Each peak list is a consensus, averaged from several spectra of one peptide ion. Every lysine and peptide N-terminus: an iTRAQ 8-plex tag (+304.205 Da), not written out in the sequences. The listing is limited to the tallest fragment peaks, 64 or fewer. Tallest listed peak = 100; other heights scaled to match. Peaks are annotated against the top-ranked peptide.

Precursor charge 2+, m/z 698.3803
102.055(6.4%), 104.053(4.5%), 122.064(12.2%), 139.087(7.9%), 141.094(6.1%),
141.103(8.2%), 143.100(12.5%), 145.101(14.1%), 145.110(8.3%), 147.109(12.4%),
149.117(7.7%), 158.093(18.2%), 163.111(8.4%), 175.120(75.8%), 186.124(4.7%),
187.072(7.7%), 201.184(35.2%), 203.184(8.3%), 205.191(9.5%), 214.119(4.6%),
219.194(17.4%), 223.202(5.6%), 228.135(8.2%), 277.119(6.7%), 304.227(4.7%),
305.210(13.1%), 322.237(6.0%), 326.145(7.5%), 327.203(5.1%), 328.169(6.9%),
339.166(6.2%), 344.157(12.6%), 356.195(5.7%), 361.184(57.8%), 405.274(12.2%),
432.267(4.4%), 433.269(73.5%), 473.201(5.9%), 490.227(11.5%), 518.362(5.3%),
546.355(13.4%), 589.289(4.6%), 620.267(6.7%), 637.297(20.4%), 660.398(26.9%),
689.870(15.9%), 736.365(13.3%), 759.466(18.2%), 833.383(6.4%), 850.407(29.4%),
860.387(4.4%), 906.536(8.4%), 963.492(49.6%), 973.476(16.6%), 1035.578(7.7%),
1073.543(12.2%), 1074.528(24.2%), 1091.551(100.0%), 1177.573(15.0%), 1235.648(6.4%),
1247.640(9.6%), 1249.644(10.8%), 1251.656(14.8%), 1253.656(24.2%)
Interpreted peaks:
| m/z | ion |
|---|---|
| 175.120 | y1 +R |
| 361.184 | y3 +GE |
| 490.227 | y4 +E |
| 637.297 | y5 +F |
| 736.365 | y6 +V |
| 850.407 | y7 +N |
| 963.492 | y8 +L |
| 433.269 | b1 +Q |
| 546.355 | b2 +L |
| 660.398 | b3 +N |
| 759.466 | b4 +V |
| 906.536 | b5 +F |
| 1035.578 | b6 +E |
| 158.093 | y1-NH3 |
| 344.157 | y3-NH3 |
| 473.201 | y4-NH3 |
| 620.267 | y5-NH3 |
| 833.383 | y7-NH3 |
| 405.274 | a1 |
| 518.362 | a2 |
| 689.870 | prec-NH3++ |
| 186.124 | internal NV-CO |
| 187.072 | internal EG |
| 214.119 | internal NV |
| 228.135 | internal LN |
| 277.119 | internal FE |
| 327.203 | internal LNV |
| 102.055 | Imm-E |
| 305.210 | whole tag |
Shortlist:
1. QLNVFEGER 0.99
Modifications: only the fixed ones
Elemental formula: C54[13C]7H98N17[15N]O19
Theoretical neutral mass: 1394.7461 Da
Stretches of unproven order: G7-E8

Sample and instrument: Organism(s): Escherichia coli. Fragmented by HCD.